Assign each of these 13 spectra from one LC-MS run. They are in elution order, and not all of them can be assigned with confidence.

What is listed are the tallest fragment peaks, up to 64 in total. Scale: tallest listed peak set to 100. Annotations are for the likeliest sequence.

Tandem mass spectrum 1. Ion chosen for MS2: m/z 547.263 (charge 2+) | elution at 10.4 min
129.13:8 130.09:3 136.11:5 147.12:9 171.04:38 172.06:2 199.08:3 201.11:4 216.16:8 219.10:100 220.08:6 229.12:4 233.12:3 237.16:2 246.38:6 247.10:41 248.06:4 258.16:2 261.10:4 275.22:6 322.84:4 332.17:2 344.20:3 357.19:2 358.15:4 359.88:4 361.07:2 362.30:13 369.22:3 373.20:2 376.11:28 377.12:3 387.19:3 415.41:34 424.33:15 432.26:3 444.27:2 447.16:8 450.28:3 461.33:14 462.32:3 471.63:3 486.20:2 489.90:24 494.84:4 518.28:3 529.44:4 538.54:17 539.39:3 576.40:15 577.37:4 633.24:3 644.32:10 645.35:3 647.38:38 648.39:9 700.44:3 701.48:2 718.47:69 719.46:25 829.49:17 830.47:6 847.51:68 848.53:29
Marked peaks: 129.13 [y1-H2O], 147.12 [y1], 258.16 [y2-NH3], 275.22 [y2], 358.15 [b3-H2O], 376.11 [b3], 377.12 [b3 iso1], 538.54 [p-H2O^2+], 700.44 [y6-H2O], 718.47 [y6], 719.46 [y6 iso1]
Peptide matches:
1) M[+15.9949]DLSENIQK, 0.25

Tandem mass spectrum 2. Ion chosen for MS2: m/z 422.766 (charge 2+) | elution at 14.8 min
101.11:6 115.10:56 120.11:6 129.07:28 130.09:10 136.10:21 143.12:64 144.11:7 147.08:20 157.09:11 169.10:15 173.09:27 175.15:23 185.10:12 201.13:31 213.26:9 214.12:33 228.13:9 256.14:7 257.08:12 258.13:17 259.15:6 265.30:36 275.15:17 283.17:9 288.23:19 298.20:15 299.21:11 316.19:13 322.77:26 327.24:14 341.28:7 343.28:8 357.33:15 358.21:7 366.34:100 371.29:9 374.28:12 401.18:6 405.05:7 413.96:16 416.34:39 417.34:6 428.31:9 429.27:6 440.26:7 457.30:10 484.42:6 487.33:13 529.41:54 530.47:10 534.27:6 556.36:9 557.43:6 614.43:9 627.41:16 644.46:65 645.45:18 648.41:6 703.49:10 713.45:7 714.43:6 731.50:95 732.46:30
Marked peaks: 157.09 [y1-H2O], 173.09 [a2], 175.15 [y1], 201.13 [b2], 265.30 [y4^2+], 288.23 [y2 or a3], 298.20 [b3-H2O], 316.19 [b3], 322.77 [y5^2+], 366.34 [y6^2+], 401.18 [a4], 413.96 [p-H2O^2+], 416.34 [y3], 417.34 [y3 iso1], 429.27 [b4], 529.41 [y4], 530.47 [y4 iso1], 627.41 [y5-NH3], 644.46 [y5], 645.45 [y5 iso1], 713.45 [y6-H2O], 731.50 [y6], 732.46 [y6 iso1]
Peptide matches:
1) LSDLKIR, 0.80
2) ISDLKIR, 0.15
The sequence fits with Ile and with Leu.

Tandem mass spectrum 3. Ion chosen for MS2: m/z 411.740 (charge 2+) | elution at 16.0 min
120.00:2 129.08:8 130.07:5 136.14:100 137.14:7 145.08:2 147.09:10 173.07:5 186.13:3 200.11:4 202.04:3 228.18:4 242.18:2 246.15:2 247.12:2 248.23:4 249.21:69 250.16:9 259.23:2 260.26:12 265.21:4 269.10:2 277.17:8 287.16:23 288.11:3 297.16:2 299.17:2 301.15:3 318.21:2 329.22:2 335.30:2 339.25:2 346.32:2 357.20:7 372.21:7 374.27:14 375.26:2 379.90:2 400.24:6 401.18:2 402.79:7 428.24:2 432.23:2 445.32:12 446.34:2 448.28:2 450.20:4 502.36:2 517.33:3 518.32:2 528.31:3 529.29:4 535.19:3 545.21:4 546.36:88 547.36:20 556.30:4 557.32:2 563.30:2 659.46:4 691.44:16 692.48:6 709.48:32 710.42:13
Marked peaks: 136.14 [imm. Y], 147.09 [y1], 249.21 [a2], 259.23 [b2-H2O], 260.26 [y2], 277.17 [b2], 357.20 [y3-NH3], 374.27 [y3], 375.26 [y3 iso1], 445.32 [y4], 446.34 [y4 iso1], 528.31 [y5-H2O], 529.29 [y5-NH3], 545.21 [b5-H2O], 546.36 [y5], 547.36 [y5 iso1], 563.30 [b5], 659.46 [b6-NH3], 691.44 [y6-H2O], 709.48 [y6], 710.42 [y6 iso1]
Peptide matches:
1) LYTANLK, 0.98

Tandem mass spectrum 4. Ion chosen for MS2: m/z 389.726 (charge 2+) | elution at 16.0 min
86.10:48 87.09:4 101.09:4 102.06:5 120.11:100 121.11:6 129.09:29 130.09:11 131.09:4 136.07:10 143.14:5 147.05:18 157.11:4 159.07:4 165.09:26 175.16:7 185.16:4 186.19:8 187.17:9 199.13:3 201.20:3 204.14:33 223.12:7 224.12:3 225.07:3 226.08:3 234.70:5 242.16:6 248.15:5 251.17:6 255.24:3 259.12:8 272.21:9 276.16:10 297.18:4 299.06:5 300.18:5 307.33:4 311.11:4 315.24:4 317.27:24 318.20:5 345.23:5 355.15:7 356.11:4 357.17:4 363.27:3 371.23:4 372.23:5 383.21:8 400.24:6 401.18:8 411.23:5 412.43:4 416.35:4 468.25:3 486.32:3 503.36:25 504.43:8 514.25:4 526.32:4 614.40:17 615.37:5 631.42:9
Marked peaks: none made
Peptide matches: not identified

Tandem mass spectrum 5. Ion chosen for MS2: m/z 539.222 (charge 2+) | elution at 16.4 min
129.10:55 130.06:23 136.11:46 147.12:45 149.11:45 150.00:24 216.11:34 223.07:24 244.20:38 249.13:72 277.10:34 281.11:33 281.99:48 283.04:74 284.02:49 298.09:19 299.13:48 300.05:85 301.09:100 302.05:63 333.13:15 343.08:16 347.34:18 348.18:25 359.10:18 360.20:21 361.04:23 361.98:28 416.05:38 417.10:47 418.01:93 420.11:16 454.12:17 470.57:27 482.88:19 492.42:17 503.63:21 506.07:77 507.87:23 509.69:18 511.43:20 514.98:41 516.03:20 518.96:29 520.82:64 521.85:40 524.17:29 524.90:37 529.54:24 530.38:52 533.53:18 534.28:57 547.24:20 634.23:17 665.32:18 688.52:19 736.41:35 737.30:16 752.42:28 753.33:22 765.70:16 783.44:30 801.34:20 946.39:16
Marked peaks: none made
Peptide matches: none found

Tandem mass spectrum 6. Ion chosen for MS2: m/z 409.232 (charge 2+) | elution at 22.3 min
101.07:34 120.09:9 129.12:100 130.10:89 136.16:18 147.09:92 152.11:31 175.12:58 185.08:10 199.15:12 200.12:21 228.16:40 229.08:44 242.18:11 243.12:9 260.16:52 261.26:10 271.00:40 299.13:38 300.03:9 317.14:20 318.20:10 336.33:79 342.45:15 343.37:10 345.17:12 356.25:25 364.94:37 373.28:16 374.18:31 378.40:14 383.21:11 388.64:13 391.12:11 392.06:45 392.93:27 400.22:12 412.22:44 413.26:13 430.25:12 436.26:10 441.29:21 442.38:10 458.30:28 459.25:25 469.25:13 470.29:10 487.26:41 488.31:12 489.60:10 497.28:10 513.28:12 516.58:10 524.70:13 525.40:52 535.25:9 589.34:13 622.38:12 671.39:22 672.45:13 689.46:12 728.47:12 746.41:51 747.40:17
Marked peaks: none made
Peptide matches: not identified

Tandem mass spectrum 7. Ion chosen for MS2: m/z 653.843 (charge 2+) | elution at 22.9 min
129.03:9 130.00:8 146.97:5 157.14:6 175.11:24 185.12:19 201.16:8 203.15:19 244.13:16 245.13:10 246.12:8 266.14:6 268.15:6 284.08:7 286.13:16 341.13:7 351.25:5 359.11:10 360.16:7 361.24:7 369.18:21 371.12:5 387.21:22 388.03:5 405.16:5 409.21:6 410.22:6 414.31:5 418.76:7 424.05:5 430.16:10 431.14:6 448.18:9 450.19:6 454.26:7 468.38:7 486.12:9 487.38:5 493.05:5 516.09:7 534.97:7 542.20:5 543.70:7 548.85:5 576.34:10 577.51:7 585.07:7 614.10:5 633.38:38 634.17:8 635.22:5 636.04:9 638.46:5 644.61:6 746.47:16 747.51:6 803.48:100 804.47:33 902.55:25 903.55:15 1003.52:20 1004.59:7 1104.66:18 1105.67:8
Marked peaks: 157.14 [y1-H2O], 175.11 [a2 or y1], 185.12 [b2-H2O], 203.15 [b2], 286.13 [b3-H2O], 387.21 [b4-H2O], 388.03 [b4-H2O iso1], 405.16 [b4], 448.18 [y4], 576.34 [y5], 633.38 [y6], 746.47 [y7], 747.51 [y7 iso1], 803.48 [y8], 804.47 [y8 iso1], 902.55 [y9], 903.55 [y9 iso1], 1003.52 [y10], 1004.59 [y10 iso1], 1104.66 [y11], 1105.67 [y11 iso1]
Peptide matches:
1) TTTTVGLGQAMAR, 0.99

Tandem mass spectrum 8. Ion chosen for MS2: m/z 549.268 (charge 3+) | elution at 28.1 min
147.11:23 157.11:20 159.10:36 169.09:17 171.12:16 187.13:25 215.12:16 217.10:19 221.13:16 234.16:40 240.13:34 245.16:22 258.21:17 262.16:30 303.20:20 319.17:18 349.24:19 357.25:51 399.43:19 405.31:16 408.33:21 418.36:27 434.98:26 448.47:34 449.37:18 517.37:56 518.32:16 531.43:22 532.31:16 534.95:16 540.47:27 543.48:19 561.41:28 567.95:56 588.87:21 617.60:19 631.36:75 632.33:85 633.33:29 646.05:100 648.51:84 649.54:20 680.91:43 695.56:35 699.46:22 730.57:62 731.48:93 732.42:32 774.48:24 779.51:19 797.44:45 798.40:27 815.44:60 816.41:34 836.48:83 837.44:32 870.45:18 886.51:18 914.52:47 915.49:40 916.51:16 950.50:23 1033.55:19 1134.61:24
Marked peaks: none made
Peptide matches: none found

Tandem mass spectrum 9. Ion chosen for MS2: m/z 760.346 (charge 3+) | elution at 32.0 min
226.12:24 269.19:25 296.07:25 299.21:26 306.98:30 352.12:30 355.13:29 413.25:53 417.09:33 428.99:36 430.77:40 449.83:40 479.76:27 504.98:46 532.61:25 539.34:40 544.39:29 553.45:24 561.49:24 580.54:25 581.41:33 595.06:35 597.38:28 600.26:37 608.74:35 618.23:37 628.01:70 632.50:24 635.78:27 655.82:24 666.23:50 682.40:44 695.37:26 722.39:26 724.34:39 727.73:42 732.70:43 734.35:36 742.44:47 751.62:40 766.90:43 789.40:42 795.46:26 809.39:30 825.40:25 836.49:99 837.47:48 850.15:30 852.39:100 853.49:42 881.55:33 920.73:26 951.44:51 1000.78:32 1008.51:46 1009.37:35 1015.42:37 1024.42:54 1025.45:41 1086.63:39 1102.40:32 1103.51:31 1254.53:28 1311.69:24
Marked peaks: none made
Peptide matches: no reliable match

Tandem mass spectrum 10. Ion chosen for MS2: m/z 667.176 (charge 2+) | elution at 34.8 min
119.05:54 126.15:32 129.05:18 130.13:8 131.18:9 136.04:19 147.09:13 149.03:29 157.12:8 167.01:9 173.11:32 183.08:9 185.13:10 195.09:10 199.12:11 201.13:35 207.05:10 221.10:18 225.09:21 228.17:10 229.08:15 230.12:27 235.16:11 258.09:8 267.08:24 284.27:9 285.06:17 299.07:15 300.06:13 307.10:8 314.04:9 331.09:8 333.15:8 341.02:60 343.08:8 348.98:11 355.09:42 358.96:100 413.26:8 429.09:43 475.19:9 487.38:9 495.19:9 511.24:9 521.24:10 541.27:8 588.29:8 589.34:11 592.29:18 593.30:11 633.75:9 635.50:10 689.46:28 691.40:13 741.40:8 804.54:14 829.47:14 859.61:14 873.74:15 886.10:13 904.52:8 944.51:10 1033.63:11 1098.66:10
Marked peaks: none made
Peptide matches: no peptide assigned

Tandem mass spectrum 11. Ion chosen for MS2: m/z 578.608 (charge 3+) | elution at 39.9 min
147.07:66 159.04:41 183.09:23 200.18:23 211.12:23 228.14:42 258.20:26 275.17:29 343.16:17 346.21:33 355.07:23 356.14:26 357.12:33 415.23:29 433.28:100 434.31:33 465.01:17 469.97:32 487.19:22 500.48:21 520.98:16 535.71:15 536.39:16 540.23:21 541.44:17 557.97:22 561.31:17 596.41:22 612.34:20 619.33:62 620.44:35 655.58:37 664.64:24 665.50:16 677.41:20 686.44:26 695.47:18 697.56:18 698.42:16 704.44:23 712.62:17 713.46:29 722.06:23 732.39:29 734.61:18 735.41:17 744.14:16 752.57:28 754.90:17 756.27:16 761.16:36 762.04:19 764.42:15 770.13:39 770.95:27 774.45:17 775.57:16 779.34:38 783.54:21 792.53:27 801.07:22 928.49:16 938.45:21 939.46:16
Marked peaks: none made
Peptide matches: no peptide assigned

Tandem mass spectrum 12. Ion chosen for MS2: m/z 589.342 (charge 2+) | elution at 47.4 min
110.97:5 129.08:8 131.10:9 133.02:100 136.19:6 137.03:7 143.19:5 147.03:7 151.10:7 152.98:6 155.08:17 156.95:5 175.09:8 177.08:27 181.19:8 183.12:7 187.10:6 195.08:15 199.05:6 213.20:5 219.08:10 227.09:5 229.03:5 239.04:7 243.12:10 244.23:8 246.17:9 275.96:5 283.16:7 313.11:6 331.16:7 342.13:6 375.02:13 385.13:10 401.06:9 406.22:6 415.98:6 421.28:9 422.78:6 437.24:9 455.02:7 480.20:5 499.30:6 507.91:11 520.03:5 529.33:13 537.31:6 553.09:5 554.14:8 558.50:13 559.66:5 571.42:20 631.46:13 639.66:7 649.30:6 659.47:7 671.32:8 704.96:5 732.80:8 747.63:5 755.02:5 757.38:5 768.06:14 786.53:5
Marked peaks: none made
Peptide matches: none found

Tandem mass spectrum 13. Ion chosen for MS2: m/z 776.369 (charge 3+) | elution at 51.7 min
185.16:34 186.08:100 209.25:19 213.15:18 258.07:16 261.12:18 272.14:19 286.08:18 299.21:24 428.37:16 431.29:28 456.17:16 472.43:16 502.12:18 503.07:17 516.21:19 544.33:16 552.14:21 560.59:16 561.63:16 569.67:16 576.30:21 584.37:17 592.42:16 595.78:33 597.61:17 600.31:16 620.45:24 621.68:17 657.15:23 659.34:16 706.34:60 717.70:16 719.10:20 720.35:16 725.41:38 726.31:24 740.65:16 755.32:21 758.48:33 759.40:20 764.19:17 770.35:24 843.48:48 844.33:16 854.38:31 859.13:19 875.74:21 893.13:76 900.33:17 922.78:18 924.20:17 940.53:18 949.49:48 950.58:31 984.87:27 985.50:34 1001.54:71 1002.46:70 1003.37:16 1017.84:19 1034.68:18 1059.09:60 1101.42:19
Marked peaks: none made
Peptide matches: unknown

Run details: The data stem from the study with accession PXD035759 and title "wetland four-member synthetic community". Proteins were proteolysed with trypsin. The fragmentation method was HCD, and the measurements were made on LTQ Orbitrap Elite. Fragment tolerance: 0.5 m/z.